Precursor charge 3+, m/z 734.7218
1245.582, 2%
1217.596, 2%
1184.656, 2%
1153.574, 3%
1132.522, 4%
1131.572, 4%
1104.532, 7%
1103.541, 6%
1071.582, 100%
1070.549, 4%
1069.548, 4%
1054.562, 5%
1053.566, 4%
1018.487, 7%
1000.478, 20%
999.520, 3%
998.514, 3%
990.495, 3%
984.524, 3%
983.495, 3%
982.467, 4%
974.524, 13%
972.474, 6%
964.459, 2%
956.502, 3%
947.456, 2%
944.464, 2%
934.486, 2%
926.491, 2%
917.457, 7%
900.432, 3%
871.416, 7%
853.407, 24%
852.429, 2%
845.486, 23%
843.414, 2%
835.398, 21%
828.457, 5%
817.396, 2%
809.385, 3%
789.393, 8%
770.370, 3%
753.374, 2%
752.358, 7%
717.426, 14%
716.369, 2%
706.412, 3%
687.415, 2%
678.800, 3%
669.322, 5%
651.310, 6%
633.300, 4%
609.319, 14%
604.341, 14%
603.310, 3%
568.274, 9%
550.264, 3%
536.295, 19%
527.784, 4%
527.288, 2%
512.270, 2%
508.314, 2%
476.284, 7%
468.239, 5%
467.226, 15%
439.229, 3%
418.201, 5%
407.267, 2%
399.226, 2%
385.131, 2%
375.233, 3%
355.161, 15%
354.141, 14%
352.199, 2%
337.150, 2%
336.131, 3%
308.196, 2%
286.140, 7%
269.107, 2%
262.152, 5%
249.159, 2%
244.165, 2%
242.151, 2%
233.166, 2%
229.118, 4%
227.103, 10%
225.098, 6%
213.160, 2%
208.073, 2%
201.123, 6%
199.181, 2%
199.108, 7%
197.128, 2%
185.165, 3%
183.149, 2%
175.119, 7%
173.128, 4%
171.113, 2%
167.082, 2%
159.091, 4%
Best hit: N[Deamidated]THITTTTFIPEQIQTLSR (98%)
PTMs: deamidation on N1
Elemental formula: C96H156N26O33
Precursor mass error: +4.9 ppm
From protein: Glutamate receptor (GRID2, A0A6J2DJ09)
Neutral mass: 2201.144 Da
Explained peaks: 1071.582 is y9, 853.407 is b8-H2O, 845.486 is y7, 1000.478 is b9-H2O, 536.295 is y9²⁺, 467.226 is b4, 355.161 is internal-PEQ, 604.341 is y5, 717.426 is y6, 354.141 is b3, 974.524 is y8, 227.103 is internal-PE, 568.274 is b5, 199.108 is internal-PE-CO, 175.119 is y1, 871.416 is b8, 476.284 is y4, 752.358 is b7-H2O, 1018.487 is b9, 201.123 is internal-LS, 651.310 is b6-H2O, 828.457 is y7-NH3, 1054.562 is y9-NH3, 669.322 is b6, 262.152 is y2, 173.128 is internal-LS-CO, 1131.572 is b10, 527.784 is y9-NH3²⁺, 1053.566 is y9-H2O, 550.264 is b5-H2O, 770.370 is b7, 336.131 is b3-H2O, 990.495 is a9, 375.233 is y3, 439.229 is a4, 527.288 is y9-H2O²⁺, 1184.656 is y10, 242.151 is internal-QI, 337.150 is internal-PEQ-H2O, 352.199 is internal-THI

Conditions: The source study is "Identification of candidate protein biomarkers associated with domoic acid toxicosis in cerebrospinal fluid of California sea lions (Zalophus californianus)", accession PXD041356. Organism(s): Zalophus californianus. Recorded for this sample: material: cerebrospinal fluid; setting: stranded animals in rehabilitation, collected post-mortem. Enzyme: trypsin. The peptides were measured on Orbitrap Fusion Lumos.